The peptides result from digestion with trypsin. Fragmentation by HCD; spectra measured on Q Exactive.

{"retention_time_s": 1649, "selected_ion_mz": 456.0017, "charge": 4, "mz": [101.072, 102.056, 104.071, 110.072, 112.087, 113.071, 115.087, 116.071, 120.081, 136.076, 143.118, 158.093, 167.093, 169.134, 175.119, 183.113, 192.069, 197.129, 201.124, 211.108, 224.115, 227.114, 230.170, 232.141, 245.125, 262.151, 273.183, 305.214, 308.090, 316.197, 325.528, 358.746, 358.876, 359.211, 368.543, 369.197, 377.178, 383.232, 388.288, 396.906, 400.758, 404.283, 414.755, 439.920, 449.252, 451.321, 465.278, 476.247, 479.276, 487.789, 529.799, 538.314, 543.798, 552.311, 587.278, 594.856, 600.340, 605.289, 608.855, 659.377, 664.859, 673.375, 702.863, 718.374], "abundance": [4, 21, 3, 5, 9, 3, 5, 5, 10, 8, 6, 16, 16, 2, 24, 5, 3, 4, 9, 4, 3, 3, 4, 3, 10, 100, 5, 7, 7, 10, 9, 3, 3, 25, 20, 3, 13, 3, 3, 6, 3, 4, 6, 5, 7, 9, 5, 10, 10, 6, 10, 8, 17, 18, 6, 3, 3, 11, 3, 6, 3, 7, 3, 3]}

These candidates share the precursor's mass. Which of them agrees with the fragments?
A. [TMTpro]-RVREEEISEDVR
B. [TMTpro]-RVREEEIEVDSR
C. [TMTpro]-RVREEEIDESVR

Answer: B
b and y ions matched in the spectrum: 9 for A, 14 for B and 9 for C.

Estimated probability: 99%
Peak labels: 102.06 = Imm-E, 112.09 = Imm-R-NH3, 158.09 = y(1)-NH3, 175.12 = y(1), 245.13 = y(2)-NH3, 262.15 = y(2), 305.21 = cleaved tag, 325.53 = b(5)^3, 358.75 = b(3)^2, 368.54 = b(6)^3, 377.18 = y(3), 414.76 = b(4)-NH3^2, 449.25 = b(8)^3, 476.25 = y(4), 479.28 = b(5)-NH3^2, 487.79 = b(5)^2, 543.80 = b(6)-NH3^2, 552.31 = b(6)^2, 587.28 = y(5)-H2O, 600.34 = b(7)-NH3^2, 605.29 = y(5), 608.86 = b(7)^2, 664.86 = b(8)-NH3^2, 673.38 = b(8)^2, 718.37 = y(6)